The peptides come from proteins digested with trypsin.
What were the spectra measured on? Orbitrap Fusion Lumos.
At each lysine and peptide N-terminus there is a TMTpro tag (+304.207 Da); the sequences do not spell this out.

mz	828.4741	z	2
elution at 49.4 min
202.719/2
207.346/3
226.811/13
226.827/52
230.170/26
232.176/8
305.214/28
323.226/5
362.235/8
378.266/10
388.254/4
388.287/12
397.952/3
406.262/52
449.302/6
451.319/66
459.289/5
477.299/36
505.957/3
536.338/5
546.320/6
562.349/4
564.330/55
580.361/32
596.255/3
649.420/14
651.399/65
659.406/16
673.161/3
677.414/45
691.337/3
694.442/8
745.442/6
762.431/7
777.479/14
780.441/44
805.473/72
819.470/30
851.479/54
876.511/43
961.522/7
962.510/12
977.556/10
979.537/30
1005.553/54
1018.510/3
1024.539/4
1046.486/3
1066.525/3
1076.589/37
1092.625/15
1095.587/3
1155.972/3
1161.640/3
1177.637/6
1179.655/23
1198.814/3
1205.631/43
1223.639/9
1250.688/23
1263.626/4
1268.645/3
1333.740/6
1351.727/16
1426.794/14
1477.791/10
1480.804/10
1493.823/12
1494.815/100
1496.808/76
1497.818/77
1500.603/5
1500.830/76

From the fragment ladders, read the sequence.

At charge 2+, a precursor m/z of 828.4741 gives a neutral mass of 1654.934 Da.

Reading from the C-terminal end, the y series starts at water plus a proton (19.018):
y1 451.319: +432.301 = K(+304.21)
y2 580.361: +129.042 = E
y3 651.399: +71.038 = A
y4 780.441: +129.042 = E
y5 851.479: +71.038 = A
y6 979.537: +128.058 = Q
y7 1092.625: +113.088 = L/I
y8 1179.655: +87.030 = S
y9 1250.688: +71.033 = A
Remainder from the last y ion to MH+: 405.25 = T with the terminal +304.21

b-ion ladder, read starting at the N-terminus, from a single proton (1.007):
b1 406.262: +405.255 = T with the terminal +304.21
b2 477.299: +71.037 = A
b3 564.330: +87.031 = S
b4 677.414: +113.084 = L/I
b5 805.473: +128.059 = Q
b6 876.511: +71.038 = A
b7 1005.553: +129.042 = E
b8 1076.589: +71.036 = A
b9 1205.631: +129.042 = E
How far from the last b ion to MH+ minus water? 432.30 = K(+304.21)

matched_peptide = TASLQAEAEK; calculated_mass = 1654.939 Da. Note that the steps do not separate L from I.

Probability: 0.99
Fragment annotation:
y1 +K: 451.319
y2 +E: 580.361
y3 +A: 651.399
y4 +E: 780.441
y5 +A: 851.479
y6 +Q: 979.537
y7 +L: 1092.625
y8 +S: 1179.655
y9 +A: 1250.688
b1 +T: 406.262
b2 +A: 477.299
b3 +S: 564.330
b4 +L: 677.414
b5 +Q: 805.473
b6 +A: 876.511
b7 +E: 1005.553
b8 +A: 1076.589
b9 +E: 1205.631
y2-H2O: 562.349
y4-H2O: 762.431
y6-H2O: 961.522
y6-NH3: 962.510
y8-H2O: 1161.640
b2-H2O: 459.289
b3-H2O: 546.320
b4-H2O: 659.406
a1: 378.266
a2: 449.302
a3: 536.338
a4: 649.420
a5: 777.479
a7: 977.556
a9: 1177.637
precursor-H2O^2: 819.470
whole tag: 305.214